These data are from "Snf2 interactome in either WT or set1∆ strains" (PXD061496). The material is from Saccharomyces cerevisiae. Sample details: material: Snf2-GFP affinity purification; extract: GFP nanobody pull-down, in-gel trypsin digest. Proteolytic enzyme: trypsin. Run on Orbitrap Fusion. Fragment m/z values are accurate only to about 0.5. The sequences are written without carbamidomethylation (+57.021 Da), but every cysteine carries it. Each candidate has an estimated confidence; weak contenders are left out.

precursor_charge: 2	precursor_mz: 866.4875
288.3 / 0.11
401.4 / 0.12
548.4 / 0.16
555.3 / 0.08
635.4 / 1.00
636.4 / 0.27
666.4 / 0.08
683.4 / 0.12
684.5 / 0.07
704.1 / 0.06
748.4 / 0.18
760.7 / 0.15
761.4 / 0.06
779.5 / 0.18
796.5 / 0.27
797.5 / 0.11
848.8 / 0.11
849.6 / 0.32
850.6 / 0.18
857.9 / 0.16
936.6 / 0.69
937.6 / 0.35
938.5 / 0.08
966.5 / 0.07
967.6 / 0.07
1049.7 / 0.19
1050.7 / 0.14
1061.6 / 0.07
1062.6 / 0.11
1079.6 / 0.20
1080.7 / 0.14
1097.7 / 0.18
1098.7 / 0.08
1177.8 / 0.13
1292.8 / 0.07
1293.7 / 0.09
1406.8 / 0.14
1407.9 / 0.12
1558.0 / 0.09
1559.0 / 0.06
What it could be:
1. VLINDQLSTISM[Oxidation]ILR: 99%
Mods: oxidation on M12
Chemical formula: C75H134N20O24S
Calculated mass: 1730.9601 Da
Matched intensity: 90%
Backbone bonds with an ion: 13 of 14
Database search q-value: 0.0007
Protein: SWI/SNF chromatin-remodeling complex subunit SWI1 (SWI1, P09547)
Protein positions: 912-926
Protein's organism: Saccharomyces cerevisiae
Measured neutral mass: 1730.960 Da
Assignments: [(288.3, "y(2)"), (401.4, "y(3)"), (548.4, "y(4)"), (555.3, "b(5)"), (635.4, "y(5)"), (636.4, "y(5) iso1"), (666.4, "b(6)-NH3"), (683.4, "b(6)"), (684.5, "b(6) iso1"), (704.1, "y(12)^2"), (748.4, "y(6)"), (760.7, "y(13)^2"), (779.5, "b(7)-NH3"), (796.5, "b(7)"), (797.5, "b(7) iso1"), (849.6, "y(7)"), (850.6, "y(7) iso1"), (857.9, "prec-H2O^2"), (936.6, "y(8)"), (937.6, "y(8) iso1"), (966.5, "b(9)-H2O"), (967.6, "b(9)-NH3"), (1049.7, "y(9)"), (1050.7, "y(9) iso1"), (1079.6, "b(10)-H2O"), (1097.7, "b(10)"), (1098.7, "b(10) iso1"), (1177.8, "y(10)"), (1292.8, "y(11)"), (1406.8, "y(12)"), (1407.9, "y(12) iso1"), (1558.0, "b(14)"), (1559.0, "b(14) iso1")]